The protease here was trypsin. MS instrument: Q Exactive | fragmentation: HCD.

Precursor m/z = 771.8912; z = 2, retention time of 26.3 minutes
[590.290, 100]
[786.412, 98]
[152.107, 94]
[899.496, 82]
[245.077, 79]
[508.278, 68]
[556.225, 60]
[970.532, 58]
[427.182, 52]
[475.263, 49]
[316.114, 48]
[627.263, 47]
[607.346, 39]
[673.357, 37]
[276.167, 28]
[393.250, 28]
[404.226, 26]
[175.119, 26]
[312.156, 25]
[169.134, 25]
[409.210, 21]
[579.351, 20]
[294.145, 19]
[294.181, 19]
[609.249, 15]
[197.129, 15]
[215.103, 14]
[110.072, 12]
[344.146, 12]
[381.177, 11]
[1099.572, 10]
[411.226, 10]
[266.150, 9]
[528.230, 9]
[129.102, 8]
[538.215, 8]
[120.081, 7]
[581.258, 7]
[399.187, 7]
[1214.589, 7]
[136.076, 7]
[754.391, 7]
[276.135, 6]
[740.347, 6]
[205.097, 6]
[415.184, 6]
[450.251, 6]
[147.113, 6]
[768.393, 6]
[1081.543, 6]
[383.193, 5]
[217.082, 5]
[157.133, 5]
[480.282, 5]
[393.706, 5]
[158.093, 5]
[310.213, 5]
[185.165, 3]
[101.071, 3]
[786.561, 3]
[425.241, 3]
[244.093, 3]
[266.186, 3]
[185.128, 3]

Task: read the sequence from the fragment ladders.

The precursor, m/z 771.8912 with charge state 2+, has neutral mass 1541.768 Da.

y series (read from the C-terminus; start 19.018, water plus a proton):
y1 175.119: +156.101 = R
y2 276.167: +101.048 = T
y3 404.226: +128.059 = Q
y4 475.263: +71.037 = A
y5 590.290: +115.027 = D
y 786.412: +196.122 = a mass that would fit P + V
y 899.496: +113.084 = L/I
y 970.532: +71.036 = A
y 1099.572: +129.040 = E
Delta (MH+ - last y): 443.20 = a gap of unknown composition

Combined: <gap 443.20>EAL<gap 196.122>DAQTR. These steps give only the mass of each gap. L stands for leucine or isoleucine, which have the same mass.

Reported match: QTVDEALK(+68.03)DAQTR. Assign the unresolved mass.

443.20 Da is QTVD, whose residues add up to 443.202.
196.122 Da is K(+68.03), whose residues add up to 196.121.
Peptide mass: 1541.769 Da (calculated).

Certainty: 99%
Ions assigned:
m/z 101.071: a(1)
m/z 157.133: internal AL-CO
m/z 158.093: y(1)-NH3
m/z 175.119: y(1)
m/z 185.128: internal AL
m/z 215.103: internal VD
m/z 217.082: internal DE-CO
m/z 245.077: internal DE
m/z 276.167: y(2)
m/z 310.213: internal LK(+68.03)
m/z 312.156: b(3)-NH3
m/z 316.114: internal DEA
m/z 344.146: internal VDE
m/z 383.193: internal K(+68.03)DA
m/z 393.706: y(6)++
m/z 404.226: y(3)
m/z 415.184: internal VDEA
m/z 425.241: internal LK(+68.03)D
m/z 427.182: b(4)-NH3
m/z 450.251: y(7)++
m/z 475.263: y(4)
m/z 556.225: b(5)-NH3
m/z 590.290: y(5)
m/z 627.263: b(6)-NH3
m/z 740.347: b(7)-NH3
m/z 768.393: y(6)-H2O
m/z 786.412: y(6)
m/z 899.496: y(7)
m/z 970.532: y(8)
m/z 1099.572: y(9)